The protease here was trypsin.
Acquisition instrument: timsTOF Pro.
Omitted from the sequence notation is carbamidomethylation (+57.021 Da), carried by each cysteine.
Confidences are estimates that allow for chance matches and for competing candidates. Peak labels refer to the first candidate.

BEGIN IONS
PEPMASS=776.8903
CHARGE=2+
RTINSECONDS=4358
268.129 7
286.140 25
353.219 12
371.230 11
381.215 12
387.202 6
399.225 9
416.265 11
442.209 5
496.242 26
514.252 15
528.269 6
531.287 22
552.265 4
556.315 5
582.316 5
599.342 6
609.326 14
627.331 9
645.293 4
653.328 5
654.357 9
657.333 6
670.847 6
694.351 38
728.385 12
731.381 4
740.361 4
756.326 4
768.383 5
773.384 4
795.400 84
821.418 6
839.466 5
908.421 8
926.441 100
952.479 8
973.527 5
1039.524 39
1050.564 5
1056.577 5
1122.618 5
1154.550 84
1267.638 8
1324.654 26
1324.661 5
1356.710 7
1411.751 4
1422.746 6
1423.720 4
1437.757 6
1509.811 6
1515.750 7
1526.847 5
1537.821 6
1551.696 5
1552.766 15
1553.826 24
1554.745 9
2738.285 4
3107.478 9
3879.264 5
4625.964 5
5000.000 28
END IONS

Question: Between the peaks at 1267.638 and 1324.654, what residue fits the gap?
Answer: A residue mass of 57.021, that of glycine (G), matches the observed gap of 57.016.

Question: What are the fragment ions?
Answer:
| m/z | ion |
|---|---|
| 268.129 | b3-H2O |
| 286.140 | b3 |
| 371.230 | a4 |
| 381.215 | b4-H2O |
| 399.225 | b4 |
| 416.265 | y3 |
| 496.242 | b5-H2O |
| 514.252 | b5 |
| 531.287 | y4 |
| 599.342 | a6 |
| 609.326 | b6-H2O |
| 627.331 | b6 |
| 694.351 | y5 |
| 740.361 | b7-H2O |
| 768.383 | precursor-NH3^2 |
| 795.400 | y6 |
| 908.421 | y7-H2O |
| 926.441 | y7 |
| 1039.524 | y8 |
| 1154.550 | y9 |
| 1267.638 | y10 |
| 1324.654 | y11 |
| 1423.720 | y12 |
| 1552.766 | precursor |

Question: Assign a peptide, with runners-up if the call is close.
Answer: EVGIDIMTYDQLR
Conf.: 99%
Other possibilities: none

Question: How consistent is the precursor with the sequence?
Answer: Compared with the calculated m/z (776.8874), the error amounts to +3.7 ppm.

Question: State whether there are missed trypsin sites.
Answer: None were missed.

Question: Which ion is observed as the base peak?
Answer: The peak at m/z 926.441 belongs to y7, i.e. the last 7 residues (MTYDQLR), charge 1+.